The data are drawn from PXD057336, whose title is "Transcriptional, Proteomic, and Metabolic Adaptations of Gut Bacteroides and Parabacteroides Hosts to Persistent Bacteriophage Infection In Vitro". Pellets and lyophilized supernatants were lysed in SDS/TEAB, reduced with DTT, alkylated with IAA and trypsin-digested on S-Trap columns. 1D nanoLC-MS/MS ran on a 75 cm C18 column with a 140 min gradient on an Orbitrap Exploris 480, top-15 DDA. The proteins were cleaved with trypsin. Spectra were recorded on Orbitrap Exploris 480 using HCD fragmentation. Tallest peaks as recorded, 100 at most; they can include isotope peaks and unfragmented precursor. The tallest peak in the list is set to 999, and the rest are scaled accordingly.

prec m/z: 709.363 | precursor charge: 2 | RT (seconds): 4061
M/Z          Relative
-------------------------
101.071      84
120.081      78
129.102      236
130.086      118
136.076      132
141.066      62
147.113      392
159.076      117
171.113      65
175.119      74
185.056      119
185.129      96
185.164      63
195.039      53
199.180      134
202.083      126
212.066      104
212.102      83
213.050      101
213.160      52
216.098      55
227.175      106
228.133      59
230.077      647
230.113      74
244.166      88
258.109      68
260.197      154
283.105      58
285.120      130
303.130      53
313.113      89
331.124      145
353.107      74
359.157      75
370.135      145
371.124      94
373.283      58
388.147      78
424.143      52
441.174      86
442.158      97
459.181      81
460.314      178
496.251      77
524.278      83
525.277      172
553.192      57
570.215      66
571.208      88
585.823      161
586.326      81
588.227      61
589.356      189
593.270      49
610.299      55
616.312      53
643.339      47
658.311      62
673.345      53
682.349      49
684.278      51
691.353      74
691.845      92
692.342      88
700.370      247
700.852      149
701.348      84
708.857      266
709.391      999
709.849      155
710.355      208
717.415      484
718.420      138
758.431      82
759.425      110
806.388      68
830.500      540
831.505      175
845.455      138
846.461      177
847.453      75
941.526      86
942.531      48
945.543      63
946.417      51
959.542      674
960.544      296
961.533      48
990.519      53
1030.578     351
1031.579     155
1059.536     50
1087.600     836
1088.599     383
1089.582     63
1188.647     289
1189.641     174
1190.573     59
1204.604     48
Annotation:
147.113,y1
260.197,y2
373.283,y3
460.314,y4
589.356,y5
717.415,y6
830.500,y7
959.542,y8
1030.578,y9
1087.600,y10
1188.647,y11
230.077,b2
331.124,b3
388.147,b4
459.181,b5
588.227,b6
129.102,y1-H2O
130.086,y1-NH3
941.526,y8-H2O
585.823,y11-H2O++
643.339,y12-NH3++
212.066,b2-H2O
213.050,b2-NH3
313.113,b3-H2O
370.135,b4-H2O
371.124,b4-NH3
441.174,b5-H2O
442.158,b5-NH3
570.215,b6-H2O
684.278,b7-NH3
202.083,a2
303.130,a3
700.852,precursor-NH3++
141.066,internal TG-H2O
159.076,internal TG
199.180,internal LI-CO
212.102,internal TGA-H2O
216.098,internal NT
227.175,internal LI
230.113,internal TGA
258.109,internal QE
359.157,internal TGAE
101.071,Q immonium
586.326,y11-H2O++ isotope
701.348,precursor-NH3++ isotope
718.420,y6 isotope
831.505,y7 isotope
942.531,y8-H2O isotope
960.544,y8 isotope
1031.579,y9 isotope
1088.599,y10 isotope
1189.641,y11 isotope
Candidates, best first:
* DNTGAEIQESLIK [99%]
PTMs: none | Chemical formula: C59H100N16O24 | Calculated monoisotopic mass: 1416.7096 Da | Cleavages seen: 11 of 12 | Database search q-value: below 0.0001 | Order taken from the database: D1-N2